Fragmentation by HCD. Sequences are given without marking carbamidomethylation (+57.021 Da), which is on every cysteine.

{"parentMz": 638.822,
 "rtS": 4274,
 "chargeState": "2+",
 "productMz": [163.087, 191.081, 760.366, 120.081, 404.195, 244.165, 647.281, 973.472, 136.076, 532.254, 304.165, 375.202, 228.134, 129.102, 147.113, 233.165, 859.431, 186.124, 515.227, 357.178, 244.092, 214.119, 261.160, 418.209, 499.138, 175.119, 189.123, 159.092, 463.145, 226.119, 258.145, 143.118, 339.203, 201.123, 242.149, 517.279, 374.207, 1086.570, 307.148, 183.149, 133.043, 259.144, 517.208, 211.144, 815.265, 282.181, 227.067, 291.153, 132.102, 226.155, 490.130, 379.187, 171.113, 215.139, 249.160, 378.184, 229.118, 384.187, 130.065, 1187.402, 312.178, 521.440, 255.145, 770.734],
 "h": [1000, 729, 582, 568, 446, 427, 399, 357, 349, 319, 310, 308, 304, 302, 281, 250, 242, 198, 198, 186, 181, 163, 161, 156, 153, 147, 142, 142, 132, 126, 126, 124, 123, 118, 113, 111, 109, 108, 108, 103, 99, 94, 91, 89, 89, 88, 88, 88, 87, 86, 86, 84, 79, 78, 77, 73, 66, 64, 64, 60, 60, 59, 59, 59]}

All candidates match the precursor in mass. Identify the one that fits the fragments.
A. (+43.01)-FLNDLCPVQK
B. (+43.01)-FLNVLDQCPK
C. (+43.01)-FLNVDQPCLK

B

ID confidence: 0.99
Marked peaks:
120.081  Imm-F
129.102  y1-H2O
133.043  Imm-C(cam)
147.113  y1
163.087  a1
186.124  int(NV-CO)
191.081  b1
201.123  int(LD-CO)
214.119  int(NV)
226.155  y2-H2O
228.134  int(LN)
229.118  int(LD)
244.092  int(DQ)
244.165  y2
304.165  b2
357.178  int(LDQ)
404.195  y3
418.209  b3
515.227  y4-NH3
517.208  int(LDQC)
517.279  b4
532.254  y4
647.281  y5
760.366  y6
859.431  y7
973.472  y8
1086.570  y9